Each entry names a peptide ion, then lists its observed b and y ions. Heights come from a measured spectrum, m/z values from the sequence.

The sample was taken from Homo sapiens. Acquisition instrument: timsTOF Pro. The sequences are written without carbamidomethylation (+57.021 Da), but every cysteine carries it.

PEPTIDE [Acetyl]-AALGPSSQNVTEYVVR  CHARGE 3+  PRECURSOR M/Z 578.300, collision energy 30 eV
298.176(485) <b3>
373.256(407) <y3>
490.264(521) <y8++>
536.319(942) <y4>
597.809(414) <y10++>
665.362(500) <y5>
689.852(507) <y12++>
718.362(514) <y13++>
766.409(999) <y6>
865.478(407) <y7>
979.521(357) <y8>
1107.579(314) <y9>

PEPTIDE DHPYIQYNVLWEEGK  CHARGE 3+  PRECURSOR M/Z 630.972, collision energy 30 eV
253.093(183) <b2>
333.177(269) <y3>
350.146(275) <b3>
381.195(256) <y6++>
462.219(253) <y4>
513.209(288) <b4>
516.233(326) <b8++>
565.767(218) <b9++>
626.293(999) <b5>
633.312(319) <y10++>
648.299(600) <y5>
715.349(187) <b11++>
754.352(566) <b6>
761.383(417) <y6>
771.385(164) <y12++>
860.451(180) <y7>
917.415(98) <b7>
974.494(212) <y8>
1031.458(335) <b8>
1130.526(120) <b9>
1137.557(85) <y9>

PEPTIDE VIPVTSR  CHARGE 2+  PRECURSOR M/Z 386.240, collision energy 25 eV
262.151(117) <y2>
363.199(497) <y3>
462.267(492) <y4>
559.320(999) <y5>
672.404(100) <y6>

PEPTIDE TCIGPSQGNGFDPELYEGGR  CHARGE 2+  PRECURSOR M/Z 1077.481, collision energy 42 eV
289.162(580) <y3>
375.170(902) <b3>
432.191(451) <b4>
529.244(795) <b5>
581.268(451) <y5>
744.334(902) <b7>
801.356(999) <b8>
920.447(462) <y8>
972.420(870) <b10>
1182.543(505) <y10>
1234.516(623) <b12>

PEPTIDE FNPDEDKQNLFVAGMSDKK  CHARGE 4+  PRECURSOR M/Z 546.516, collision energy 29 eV
262.119(855) <b2>
275.208(814) <y2>
333.168(397) <y6++>
368.687(622) <y7++>
390.235(746) <y3>
418.221(684) <y8++>
477.267(664) <y4>
487.714(459) <b8++>
605.318(547) <y11++>
608.307(370) <y5>
665.329(766) <y6>
718.268(280) <b6>
733.395(438) <y13++>
736.366(931) <y7>
835.434(424) <y8>
855.430(719) <y15++>
912.943(370) <y16++>
982.503(999) <y9>
1095.587(150) <y10>
1337.688(410) <y12>

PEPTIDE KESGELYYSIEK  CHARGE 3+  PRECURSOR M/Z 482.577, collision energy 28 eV
258.145(403) <b2>
276.155(197) <y2>
320.171(251) <y5++>
345.177(164) <b3>
389.239(203) <y3>
401.703(496) <y6++>
402.198(264) <b4>
404.198(126) <b7++>
458.245(251) <y7++>
476.271(429) <y4>
529.245(219) <b9++>
531.241(999) <b5>
639.335(841) <y5>
644.325(132) <b6>
802.398(226) <y6>
807.388(32) <b7>
915.482(90) <y7>